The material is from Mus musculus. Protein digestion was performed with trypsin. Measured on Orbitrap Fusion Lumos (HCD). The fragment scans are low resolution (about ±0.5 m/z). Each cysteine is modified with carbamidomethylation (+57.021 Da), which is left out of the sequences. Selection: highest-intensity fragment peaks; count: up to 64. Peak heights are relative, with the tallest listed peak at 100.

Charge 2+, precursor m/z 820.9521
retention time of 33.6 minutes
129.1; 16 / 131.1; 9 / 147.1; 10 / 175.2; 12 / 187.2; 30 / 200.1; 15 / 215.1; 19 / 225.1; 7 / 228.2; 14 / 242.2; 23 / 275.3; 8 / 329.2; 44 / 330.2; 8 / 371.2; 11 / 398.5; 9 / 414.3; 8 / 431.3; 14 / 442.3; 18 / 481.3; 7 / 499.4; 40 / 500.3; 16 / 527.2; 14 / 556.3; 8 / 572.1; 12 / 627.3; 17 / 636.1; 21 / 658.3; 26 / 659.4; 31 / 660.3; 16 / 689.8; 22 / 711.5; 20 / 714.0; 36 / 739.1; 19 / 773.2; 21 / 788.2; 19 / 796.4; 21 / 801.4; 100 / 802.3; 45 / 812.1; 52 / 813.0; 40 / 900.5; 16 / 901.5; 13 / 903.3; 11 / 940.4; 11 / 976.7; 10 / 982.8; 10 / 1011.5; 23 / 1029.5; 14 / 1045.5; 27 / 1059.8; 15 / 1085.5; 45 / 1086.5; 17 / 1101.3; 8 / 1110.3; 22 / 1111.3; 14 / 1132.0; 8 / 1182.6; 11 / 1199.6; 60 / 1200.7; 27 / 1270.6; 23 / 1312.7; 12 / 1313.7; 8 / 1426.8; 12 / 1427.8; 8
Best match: TLNINGQVPTGDGVKK, 99%
Mass error: +0.2 ppm; Cleavages seen: 9 of 15; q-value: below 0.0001; Protein match: Protein 4.1 (Epb41, A2AD32); Protein positions: 696-711; Protein's organism: Mus musculus; Measured neutral mass: 1639.890 Da
Assignments:
129.1; 16 (y1-H2O) / 131.1; 9 (?) / 147.1; 10 (y1) / 175.2; 12 (?) / 187.2; 30 (a2) / 200.1; 15 (?) / 215.1; 19 (b2) / 225.1; 7 (?) / 228.2; 14 (?) / 242.2; 23 (?) / 275.3; 8 (y2) / 329.2; 44 (b3) / 330.2; 8 (?) / 371.2; 11 (?) / 398.5; 9 (?) / 414.3; 8 (a4 or y4-NH3) / 431.3; 14 (y4) / 442.3; 18 (b4) / 481.3; 7 (?) / 499.4; 40 (?) / 500.3; 16 (?) / 527.2; 14 (?) / 556.3; 8 (b5) / 572.1; 12 (?) / 627.3; 17 (?) / 636.1; 21 (?) / 658.3; 26 (?) / 659.4; 31 (?) / 660.3; 16 (?) / 689.8; 22 (?) / 711.5; 20 (?) / 714.0; 36 (y14++) / 739.1; 19 (?) / 773.2; 21 (?) / 788.2; 19 (?) / 796.4; 21 (?) / 801.4; 100 (y8) / 802.3; 45 (y8 M+1) / 812.1; 52 (precursor-H2O++) / 813.0; 40 (?) / 900.5; 16 (y9) / 901.5; 13 (?) / 903.3; 11 (?) / 940.4; 11 (?) / 976.7; 10 (?) / 982.8; 10 (?) / 1011.5; 23 (y10-NH3) / 1029.5; 14 (?) / 1045.5; 27 (?) / 1059.8; 15 (?) / 1085.5; 45 (y11) / 1086.5; 17 (y11 M+1) / 1101.3; 8 (?) / 1110.3; 22 (?) / 1111.3; 14 (?) / 1132.0; 8 (?) / 1182.6; 11 (y12-NH3 or a12) / 1199.6; 60 (y12) / 1200.7; 27 (y12 M+1) / 1270.6; 23 (?) / 1312.7; 12 (y13) / 1313.7; 8 (y13 M+1) / 1426.8; 12 (y14) / 1427.8; 8 (y14 M+1)